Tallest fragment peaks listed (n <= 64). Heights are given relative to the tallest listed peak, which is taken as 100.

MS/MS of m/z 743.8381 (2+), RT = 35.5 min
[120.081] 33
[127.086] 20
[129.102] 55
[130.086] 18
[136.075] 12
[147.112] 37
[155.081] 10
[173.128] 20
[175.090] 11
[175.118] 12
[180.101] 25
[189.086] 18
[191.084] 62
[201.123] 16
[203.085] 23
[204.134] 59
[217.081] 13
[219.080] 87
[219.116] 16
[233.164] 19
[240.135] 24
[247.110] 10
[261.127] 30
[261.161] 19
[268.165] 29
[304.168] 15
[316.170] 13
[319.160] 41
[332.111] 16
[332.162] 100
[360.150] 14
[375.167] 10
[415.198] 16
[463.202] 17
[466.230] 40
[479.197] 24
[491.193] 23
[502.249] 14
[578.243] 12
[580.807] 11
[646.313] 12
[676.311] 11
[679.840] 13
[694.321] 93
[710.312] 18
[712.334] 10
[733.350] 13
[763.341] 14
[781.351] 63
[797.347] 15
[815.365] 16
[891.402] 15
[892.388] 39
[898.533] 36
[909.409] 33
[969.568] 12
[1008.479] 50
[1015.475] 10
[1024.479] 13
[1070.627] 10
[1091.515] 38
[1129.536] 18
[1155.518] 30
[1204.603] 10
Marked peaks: 147.112: y1 +K, 204.134: y2 +G, 319.160: y3 +D, 466.230: y4 +F, 694.321: y6 +PM, 781.351: y7 +S, 909.409: y8 +Q, 1008.479: y9 +V, 1155.518: y10 +M(ox), 219.080: b2 +M(ox)A, 332.162: b3 +I, 479.197: b4 +M(ox), 129.102: y1-H2O, 130.086: y1-NH3, 676.311: y6-H2O, 763.341: y7-H2O, 891.402: y8-H2O, 892.388: y8-NH3, 1091.515: y10-CH4SO, 1204.603: y11-CH4SO, 155.081: b2-CH4SO, 268.165: b3-CH4SO, 415.198: b4-CH4SO, 191.084: a2, 304.168: a3, 219.116: int. M(ox)V-CO, 247.110: int. M(ox)V, 261.127: int. IM(ox), 375.167: int. M(ox)VQ, 463.202: int. SPMF, 491.193: int. PMFD, 120.081: imm(F)
Assignment: M(ox)AIM(ox)VQSPMFDGK
Certainty: near certain
Runners-up: n/a
Modified residues: oxidation on M1 and oxidation on M4
Calculated mass: 1485.6666 Da
Intensity explained: 69%
Bonds covered: 10 of 12
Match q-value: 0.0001
Species: Homo sapiens
Order taken from the database: M1-A2, P8-M9

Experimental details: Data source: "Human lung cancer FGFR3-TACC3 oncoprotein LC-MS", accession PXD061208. The sample material stems from Homo sapiens. Sample conditions: strain: A549; material: cell lysate immunoprecipitate; genotype: FGFR3 overexpression; extract: anti-FLAG immunoprecipitation. Digested with trypsin. MS instrument: Orbitrap Exploris 480 | fragmentation: HCD.